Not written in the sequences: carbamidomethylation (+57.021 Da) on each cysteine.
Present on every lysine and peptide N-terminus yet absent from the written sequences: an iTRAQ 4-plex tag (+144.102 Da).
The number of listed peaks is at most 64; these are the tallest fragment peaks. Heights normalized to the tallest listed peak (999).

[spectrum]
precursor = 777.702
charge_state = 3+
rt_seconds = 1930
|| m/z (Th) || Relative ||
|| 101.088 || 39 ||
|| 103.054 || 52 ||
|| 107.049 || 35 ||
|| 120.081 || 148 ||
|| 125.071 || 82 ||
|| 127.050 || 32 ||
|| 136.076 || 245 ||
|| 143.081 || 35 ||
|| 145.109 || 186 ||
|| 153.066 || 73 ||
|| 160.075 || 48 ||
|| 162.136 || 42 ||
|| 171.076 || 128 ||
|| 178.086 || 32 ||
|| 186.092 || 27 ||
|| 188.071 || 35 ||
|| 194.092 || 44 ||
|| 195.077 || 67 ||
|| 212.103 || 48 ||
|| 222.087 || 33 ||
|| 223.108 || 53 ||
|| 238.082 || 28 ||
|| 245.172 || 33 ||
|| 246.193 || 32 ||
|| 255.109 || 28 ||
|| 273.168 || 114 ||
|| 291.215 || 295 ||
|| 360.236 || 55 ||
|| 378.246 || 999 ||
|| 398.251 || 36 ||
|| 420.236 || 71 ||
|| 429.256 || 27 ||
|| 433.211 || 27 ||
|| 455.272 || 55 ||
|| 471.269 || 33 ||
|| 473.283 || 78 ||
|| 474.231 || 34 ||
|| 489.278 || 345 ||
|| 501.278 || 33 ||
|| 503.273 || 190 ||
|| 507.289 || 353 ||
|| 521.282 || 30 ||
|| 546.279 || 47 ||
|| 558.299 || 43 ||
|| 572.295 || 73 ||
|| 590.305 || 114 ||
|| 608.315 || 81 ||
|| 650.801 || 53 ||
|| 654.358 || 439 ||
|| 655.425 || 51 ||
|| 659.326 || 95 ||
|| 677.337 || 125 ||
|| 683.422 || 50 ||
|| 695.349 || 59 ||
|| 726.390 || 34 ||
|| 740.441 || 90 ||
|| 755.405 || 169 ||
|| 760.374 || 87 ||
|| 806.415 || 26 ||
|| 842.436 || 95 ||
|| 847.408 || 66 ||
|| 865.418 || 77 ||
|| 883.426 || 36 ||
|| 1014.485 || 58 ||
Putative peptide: QFTSSTSYN[+0.9840]RGDSTFESK 0.80 or QFTSSTSYNRGDSTFESK with an M+1 precursor 0.10
Deamidation and a 13C precursor both add about 1 Da.
Protein's organism: Homo sapiens
Identified fragments for the leading candidate: 291.22 -> y1 | 378.25 -> y2 | 507.29 -> y3 | 654.36 -> y4 | 755.41 -> y5 | 842.44 -> y6 | 1014.49 -> y8 | 273.17 -> b1 | 420.24 -> b2 | 521.28 -> b3 | 608.32 -> b4 | 695.35 -> b5 | 883.43 -> b7 | 360.24 -> y2-H2O | 489.28 -> y3-H2O | 503.27 -> b3-H2O | 590.31 -> b4-H2O | 677.34 -> b5-H2O | 865.42 -> b7-H2O | 650.80 -> b10-NH3++ | 245.17 -> a1 | 120.08 -> F immonium | 136.08 -> Y immonium | 145.11 -> intact tag

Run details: The specimen is from Homo sapiens. Sample details: material: brain vessel tissue; groups in itraq mix: control and three intracranial aneurysm subgroups (pooled). Digestion enzyme: trypsin. The measurements used LTQ Orbitrap as the mass spectrometer and HCD for fragmentation.